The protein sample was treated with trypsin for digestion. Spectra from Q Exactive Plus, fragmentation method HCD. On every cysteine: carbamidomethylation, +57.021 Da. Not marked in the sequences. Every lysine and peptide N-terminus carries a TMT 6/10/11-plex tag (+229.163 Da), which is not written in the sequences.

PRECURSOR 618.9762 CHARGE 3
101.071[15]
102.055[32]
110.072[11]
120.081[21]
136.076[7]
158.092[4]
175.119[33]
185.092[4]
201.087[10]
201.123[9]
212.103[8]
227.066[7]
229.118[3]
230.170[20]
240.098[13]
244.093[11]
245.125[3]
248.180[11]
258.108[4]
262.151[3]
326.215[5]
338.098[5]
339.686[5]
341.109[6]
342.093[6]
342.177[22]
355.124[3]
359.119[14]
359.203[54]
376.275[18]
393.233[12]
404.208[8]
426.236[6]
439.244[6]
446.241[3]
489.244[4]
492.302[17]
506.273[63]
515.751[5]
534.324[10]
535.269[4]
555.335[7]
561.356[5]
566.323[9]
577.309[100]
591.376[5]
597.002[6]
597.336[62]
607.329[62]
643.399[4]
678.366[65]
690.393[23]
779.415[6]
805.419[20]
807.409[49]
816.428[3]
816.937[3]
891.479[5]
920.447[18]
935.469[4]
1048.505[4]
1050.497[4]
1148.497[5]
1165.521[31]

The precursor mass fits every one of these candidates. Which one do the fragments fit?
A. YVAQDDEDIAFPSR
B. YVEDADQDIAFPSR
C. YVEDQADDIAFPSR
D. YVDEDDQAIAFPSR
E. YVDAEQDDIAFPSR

Pick E, YVDAEQDDIAFPSR.

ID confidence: 0.99
Fragment assignments:
175.119  y_1+
262.151  y_2+
359.203  y_3+
506.273  y_4+
577.309  y_5+
690.393  y_6+
805.419  y_7+
920.447  y_8+
1048.505  y_9+
393.233  b_1+
492.302  b_2+
607.329  b_3+
678.366  b_4+
807.409  b_5+
935.469  b_6+
1050.497  b_7+
1165.521  b_8+
158.092  y_1-NH3+
245.125  y_2-NH3+
342.177  y_3-NH3+
489.244  y_4-NH3+
515.751  y_9-H2O++
1148.497  b_8-NH3+
779.415  a_5+
185.092  int(PS)
201.087  int(AE)
201.123  int(DI-CO)
229.118  int(DI)
240.098  int(EQ-H2O)
244.093  int(QD)
258.108  int(EQ)
359.119  int(QDD)
101.071  imm. Q
102.055  imm. E
120.081  imm. F
136.076  imm. Y
230.170  intact tag